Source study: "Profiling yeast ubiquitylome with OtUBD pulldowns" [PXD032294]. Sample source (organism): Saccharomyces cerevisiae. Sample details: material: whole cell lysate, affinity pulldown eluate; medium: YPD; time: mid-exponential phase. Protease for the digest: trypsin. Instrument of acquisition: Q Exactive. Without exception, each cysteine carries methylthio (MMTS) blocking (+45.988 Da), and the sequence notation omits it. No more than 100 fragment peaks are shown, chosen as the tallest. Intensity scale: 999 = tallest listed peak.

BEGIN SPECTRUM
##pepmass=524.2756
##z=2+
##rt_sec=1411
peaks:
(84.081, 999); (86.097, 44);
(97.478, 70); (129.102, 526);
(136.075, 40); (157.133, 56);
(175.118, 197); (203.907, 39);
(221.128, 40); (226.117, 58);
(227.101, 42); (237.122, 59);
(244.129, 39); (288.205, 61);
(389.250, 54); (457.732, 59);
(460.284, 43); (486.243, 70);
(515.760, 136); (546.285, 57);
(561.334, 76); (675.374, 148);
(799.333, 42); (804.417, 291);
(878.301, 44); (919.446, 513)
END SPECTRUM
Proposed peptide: KDENTALTR (prob. 0.99)
PTMs: none; Calculated monoisotopic mass: 1046.5356 Da; Error: +1.0 ppm; Protein's organism: Saccharomyces cerevisiae; Order not shown by the fragments: L7-T8
Annotated peaks: 84.081 -> imm(K-NH3), 86.097 -> imm(L/I), 175.118 -> y1, 226.117 -> b2-H2O, 227.101 -> b2-NH3, 244.129 -> b2, 389.250 -> y3, 460.284 -> y4, 515.760 -> precursor-NH3(2+), 561.334 -> y5, 675.374 -> y6, 804.417 -> y7, 919.446 -> y8